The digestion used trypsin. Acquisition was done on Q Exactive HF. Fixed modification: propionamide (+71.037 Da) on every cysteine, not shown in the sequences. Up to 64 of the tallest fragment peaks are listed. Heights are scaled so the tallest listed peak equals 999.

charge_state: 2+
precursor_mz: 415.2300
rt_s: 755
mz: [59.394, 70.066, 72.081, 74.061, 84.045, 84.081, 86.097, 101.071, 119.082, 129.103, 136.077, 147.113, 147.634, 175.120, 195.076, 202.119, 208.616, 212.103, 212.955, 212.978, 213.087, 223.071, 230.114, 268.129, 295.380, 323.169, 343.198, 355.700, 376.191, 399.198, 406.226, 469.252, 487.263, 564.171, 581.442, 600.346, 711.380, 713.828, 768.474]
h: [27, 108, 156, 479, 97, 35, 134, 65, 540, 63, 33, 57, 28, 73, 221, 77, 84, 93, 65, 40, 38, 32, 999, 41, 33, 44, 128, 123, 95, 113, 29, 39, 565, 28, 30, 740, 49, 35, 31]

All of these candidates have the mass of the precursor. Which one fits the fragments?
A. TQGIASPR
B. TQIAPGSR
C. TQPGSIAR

Option B, TQIAPGSR.

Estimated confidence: 0.95
Identified fragments: P immonium 70.066, a1 74.061, Q-NH3 immonium 84.045, L/I immonium 86.097, Q immonium 101.071, y1 175.120, a2 202.119, y4++ 208.616, b2-H2O 212.103, b2-NH3 213.087, b2 230.114, b3 343.198, y7-H2O++ 355.700, y4-NH3 399.198, parent-H2O++ 406.226, y5-H2O 469.252, y5 487.263, y6 600.346, y7-NH3 711.380